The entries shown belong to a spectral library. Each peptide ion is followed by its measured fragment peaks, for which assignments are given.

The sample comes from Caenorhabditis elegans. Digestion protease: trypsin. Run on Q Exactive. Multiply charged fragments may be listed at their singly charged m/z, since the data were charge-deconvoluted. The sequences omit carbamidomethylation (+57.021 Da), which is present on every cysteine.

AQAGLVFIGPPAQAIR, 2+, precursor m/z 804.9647
147.113	7	?
152.057	28	?
159.091	14	?
174.066	7	?
174.160	11	?
175.119	5	y1
200.104	10	b2
231.038	6	?
238.593	4	?
242.150	12	internal-AGL
248.322	4	?
255.245	4	?
259.796	4	?
341.218	8	internal-AGLV
348.167	44	?
353.185	7	?
404.229	9	?
413.252	7	?
428.413	5	?
437.503	4	?
523.280	5	b6-NH3
585.266	11	?
589.677	5	?
735.423	5	y7-NH3
751.873	5	?
752.441	46	y7
809.461	100	y8
862.412	5	?
922.543	44	y9
930.926	6	?
1069.614	90	y10
1168.690	20	y11
1338.784	6	y13
Estimated confidence: 99%

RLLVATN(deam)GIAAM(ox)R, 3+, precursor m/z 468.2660
143.117	7	internal-VA-CO
145.060	1	?
147.112	4	?
155.081	3	internal-AT-H2O
157.133	2	?
158.938	1	?
159.077	4	?
171.113	2	internal-VA
173.092	2	internal-AT
175.119	11	y1
186.122	2	?
217.081	1	internal-TN(deam)
226.118	1	?
232.618	6	y4++
240.134	7	?
248.073	1	?
249.071	1	?
256.093	2	internal-TN(deam)G-H2O
258.154	4	y2-CH4SO
270.108	2	?
270.190	1	b2
273.118	1	?
274.104	3	internal-TN(deam)G
289.159	1	y5++
318.716	2	b6-H2O++
319.214	2	?
322.153	8	y2
329.192	17	y3-CH4SO
334.449	1	?
341.181	6	?
353.221	2	?
355.281	3	a3
359.192	1	?
373.205	2	?
383.276	22	b3
393.192	29	y3
400.229	87	y4-CH4SO
441.798	1	?
447.278	3	?
454.348	15	a4
464.227	100	y4
482.343	54	b4
501.278	5	?
513.315	6	y5-CH4SO
525.387	18	a5
553.381	67	b5
560.276	4	?
561.275	4	?
570.333	12	y6-CH4SO
570.412	1	?
577.309	10	y5
610.405	3	?
626.434	3	a6
634.332	15	y6
636.417	6	b6-H2O
654.431	14	b6
685.361	27	y7-CH4SO
749.361	21	y7
751.448	3	b7-H2O
769.456	10	b7
777.428	3	?
782.458	2	?
786.408	2	y8-CH4SO
798.489	7	?
808.467	18	b8-H2O
826.476	56	b8
826.623	1	?
850.412	2	y8
875.538	4	?
893.572	1	?
939.570	1	b9
993.015	1	?
Estimated confidence: 99%